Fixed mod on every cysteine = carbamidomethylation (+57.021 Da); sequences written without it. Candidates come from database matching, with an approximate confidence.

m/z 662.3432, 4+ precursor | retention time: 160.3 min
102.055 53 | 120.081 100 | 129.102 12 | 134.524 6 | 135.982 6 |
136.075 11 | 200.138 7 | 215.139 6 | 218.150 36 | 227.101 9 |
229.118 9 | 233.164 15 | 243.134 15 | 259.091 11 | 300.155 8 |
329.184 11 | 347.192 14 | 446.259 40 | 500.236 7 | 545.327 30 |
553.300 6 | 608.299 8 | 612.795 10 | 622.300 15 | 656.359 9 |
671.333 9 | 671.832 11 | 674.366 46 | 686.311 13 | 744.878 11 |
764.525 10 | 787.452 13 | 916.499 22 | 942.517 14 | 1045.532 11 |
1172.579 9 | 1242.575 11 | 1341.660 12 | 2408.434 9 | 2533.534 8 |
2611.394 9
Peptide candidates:
1. SPSDLWKEDLAVFIEELEVVEAK: 0.99
Modifications: none
Calculated mass: 2645.3476 Da
Intensity explained: 80%
Protein: DNA topoisomerase 2-alpha (Top2a, Q01320)
Species: Mus musculus
Observed mass: 2645.344 Da
Labelled peaks: imm(E) = 102.055, imm(F) = 120.081, y1-H2O = 129.102, y2-H2O = 200.138, internal-IE-CO = 215.139, y2 = 218.150, internal-DL = 229.118, internal-IE = 243.134, internal-EE = 259.091, internal-DLA = 300.155, y3-H2O = 329.184, y3 = 347.192, y4 = 446.259, b5 = 500.236, y5 = 545.327, b11-H2O 2+ = 612.795, y6-H2O = 656.359, b12 2+ = 671.333, b12 2+ isotope = 671.832, y6 = 674.366, b6 = 686.311, b13 2+ = 744.878, y7 = 787.452, y8 = 916.499, y9 = 1045.532, b11 = 1242.575, b12 = 1341.660

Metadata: This sample is of Mus musculus origin. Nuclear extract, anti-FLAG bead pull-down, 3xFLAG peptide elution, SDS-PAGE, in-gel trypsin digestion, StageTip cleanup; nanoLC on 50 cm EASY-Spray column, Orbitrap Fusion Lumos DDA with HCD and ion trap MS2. Sample details: strain: E14 embryonic stem cells; material: nuclear extract; genotype: endogenous N-terminal FLAG-HA-tagged Kat6b; treatment: FLAG affinity purification, bait KAT6B; extract: anti-FLAG pull-down eluate, in-gel trypsin digest. Digestion was done with trypsin. Fragmentation was carried out by HCD, with Orbitrap Fusion Lumos as the instrument.